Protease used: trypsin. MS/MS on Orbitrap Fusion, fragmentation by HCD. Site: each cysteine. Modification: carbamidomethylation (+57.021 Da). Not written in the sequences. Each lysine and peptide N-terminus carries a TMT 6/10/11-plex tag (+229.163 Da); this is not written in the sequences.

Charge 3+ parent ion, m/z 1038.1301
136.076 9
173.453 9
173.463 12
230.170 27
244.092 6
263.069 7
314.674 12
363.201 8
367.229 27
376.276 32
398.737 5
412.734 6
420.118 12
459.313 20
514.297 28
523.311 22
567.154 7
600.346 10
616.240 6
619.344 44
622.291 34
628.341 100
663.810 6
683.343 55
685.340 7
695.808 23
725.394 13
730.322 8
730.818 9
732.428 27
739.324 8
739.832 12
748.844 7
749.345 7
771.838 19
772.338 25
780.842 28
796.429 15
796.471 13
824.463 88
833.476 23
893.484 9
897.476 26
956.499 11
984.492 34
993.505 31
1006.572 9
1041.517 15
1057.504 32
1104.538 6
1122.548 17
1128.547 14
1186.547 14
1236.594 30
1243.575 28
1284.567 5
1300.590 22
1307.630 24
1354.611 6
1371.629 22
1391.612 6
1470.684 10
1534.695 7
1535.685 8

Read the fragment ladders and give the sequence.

The uncharged mass of the precursor at m/z 1038.1301 (3+) is 3111.368 Da.

y ladder, read from the C-terminal end, beginning with water plus a proton (19.018):
y1 376.276: +357.258 = K(+229.16)
y2 523.311: +147.035 = M(+15.99)
y3 683.343: +160.032 = C(+57.02)
y4 796.429: +113.086 = L/I
y5 897.476: +101.047 = T
y6 1057.504: +160.028 = C(+57.02)
y7 1186.547: +129.043 = E
y8 1300.590: +114.043 = N
y9 1371.629: +71.039 = A
y10 1534.695: +163.066 = Y
From the last y ion to the whole peptide (MH+): 1577.68 = a gap that this step does not resolve

Reading the b ions from the N-terminus, with a proton (1.007) as the start:
b1 367.229: +366.222 = H with the terminal +229.16
b2 514.297: +147.068 = F
b3 628.341: +114.044 = N
b4 725.394: +97.053 = P
b5 824.463: +99.069 = V
b6 984.492: +160.029 = C(+57.02)
b7 1041.517: +57.025 = G
b8 1128.547: +87.030 = S
b9 1243.575: +115.028 = D

Between the cleavages of b 1243.575 and y 1534.695, by the precursor mass: 335.11 = a gap that this step does not resolve

Reading, N- to C-terminus: HFNPVCGSD<335.11>YANECTLCM[+15.9949]K (unresolved stretches are given as masses). L is written for L/I.

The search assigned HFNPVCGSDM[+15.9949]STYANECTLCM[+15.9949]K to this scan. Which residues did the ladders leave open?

335.11 Da is M[+15.9949]ST, whose residues add up to 335.115.
Calculated mass 3111.363 Da; observed 3111.368 Da.

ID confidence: 99%
Matched peaks:
  136.076 imm Y
  230.170 intact tag
  244.092 NE internal
  263.069 DM[+15.9949] internal
  314.674 b3 2+
  363.201 b4 2+
  367.229 b1
  376.276 y1
  412.734 b5 2+
  420.118 CGSD internal
  459.313 y2-CH4SO
  514.297 b2
  523.311 y2
  600.346 a3
  616.240 PVCGSD internal
  619.344 y3-CH4SO
  622.291 b9 2+
  628.341 b3
  683.343 y3
  695.808 b10 2+
  725.394 b4
  730.322 b11-H2O 2+
  730.818 b11-NH3 2+
  732.428 y4-CH4SO
  739.324 b11 2+
  739.832 b11 2+ 13C
  780.842 b12-H2O 2+
  796.429 y4
  796.471 a5
  824.463 b5
  833.476 y5-CH4SO
  897.476 y5
  956.499 a6
  984.492 b6
  993.505 y6-CH4SO
  1041.517 b7
  1057.504 y6
  1122.548 y7-CH4SO
  1128.547 b8
  1186.547 y7
  1236.594 y8-CH4SO
  1243.575 b9
  1300.590 y8
  1307.630 y9-CH4SO
  1354.611 y9-NH3
  1371.629 y9
  1470.684 y10-CH4SO
  1534.695 y10
  1535.685 y10 13C